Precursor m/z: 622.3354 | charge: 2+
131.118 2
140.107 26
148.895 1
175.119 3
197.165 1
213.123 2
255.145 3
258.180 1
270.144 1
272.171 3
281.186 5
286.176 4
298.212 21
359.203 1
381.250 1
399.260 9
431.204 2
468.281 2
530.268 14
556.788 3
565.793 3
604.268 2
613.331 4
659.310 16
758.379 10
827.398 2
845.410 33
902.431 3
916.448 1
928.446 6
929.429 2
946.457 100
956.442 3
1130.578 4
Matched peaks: y1 = 175.119; y2 = 272.171; y3 = 359.203; y5 = 530.268; y6 = 659.310; y7 = 758.379; y8 = 845.410; y9 = 946.457; y10 = 1130.578; y10^2+ = 565.793; b2 = 298.212; b3 = 399.260; y2-NH3 = 255.145; y8-H2O = 827.398; y9-H2O = 928.446; y9-NH3 = 929.429; y10-H2O^2+ = 556.788; b2-NH3 = 281.186; b3-H2O = 381.250; b4-H2O = 468.281; prec-H2O^2+ = 613.331; internal-K[+56.0262]T-CO = 258.180; internal-K[+56.0262]T = 286.176
Peptide candidates:
#1 LK[+56.0262]TSVEGNSPR, 90%
Modifications: propionylation on K2
Elemental formula: C52H90N16O19
Precursor mass error: -0.5 ppm
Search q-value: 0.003
Order not fixed by the main ion series: G7-N8

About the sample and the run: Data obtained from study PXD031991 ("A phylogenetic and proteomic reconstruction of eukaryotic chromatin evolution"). Sample details: organism: Acanthamoeba castellanii; extract: acid-extracted histones. Digestion protease: trypsin. These are HCD spectra acquired on Orbitrap Fusion Lumos.